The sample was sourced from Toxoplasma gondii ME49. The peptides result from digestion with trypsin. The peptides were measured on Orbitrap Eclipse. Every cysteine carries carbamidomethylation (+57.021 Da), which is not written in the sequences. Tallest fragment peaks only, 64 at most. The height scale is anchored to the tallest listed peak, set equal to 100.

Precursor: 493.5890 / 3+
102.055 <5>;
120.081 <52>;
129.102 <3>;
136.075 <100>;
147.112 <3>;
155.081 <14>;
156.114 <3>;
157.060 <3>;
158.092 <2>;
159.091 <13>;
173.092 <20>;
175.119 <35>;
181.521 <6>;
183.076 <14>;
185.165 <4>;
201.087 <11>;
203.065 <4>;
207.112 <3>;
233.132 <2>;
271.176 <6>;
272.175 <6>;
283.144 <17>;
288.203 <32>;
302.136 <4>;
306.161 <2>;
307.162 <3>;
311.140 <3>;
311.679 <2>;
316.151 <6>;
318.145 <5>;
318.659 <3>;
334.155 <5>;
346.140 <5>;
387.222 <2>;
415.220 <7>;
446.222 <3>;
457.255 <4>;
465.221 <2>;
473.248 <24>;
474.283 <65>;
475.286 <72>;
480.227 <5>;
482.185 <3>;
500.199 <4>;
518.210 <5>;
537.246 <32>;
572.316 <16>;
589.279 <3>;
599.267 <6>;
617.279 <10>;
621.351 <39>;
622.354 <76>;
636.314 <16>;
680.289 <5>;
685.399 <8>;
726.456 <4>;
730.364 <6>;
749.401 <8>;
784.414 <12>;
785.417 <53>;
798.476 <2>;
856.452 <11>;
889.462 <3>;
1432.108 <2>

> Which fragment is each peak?
158.092 [y1-NH3], 175.119 [y1], 203.065 [b2], 316.151 [b3], 318.659 [y6^2+], 473.248 [y5-CH4SO], 480.227 [y4], 500.199 [b5-H2O], 518.210 [b5], 537.246 [y5], 572.316 [y6-CH4SO], 599.267 [b6-H2O], 617.279 [b6], 636.314 [y6], 685.399 [y7-CH4SO], 730.364 [b7], 749.401 [y7]

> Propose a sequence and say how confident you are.
SDLSDVILVGGM(ox)TR
How sure: secure, 99%
Could also be: none in contention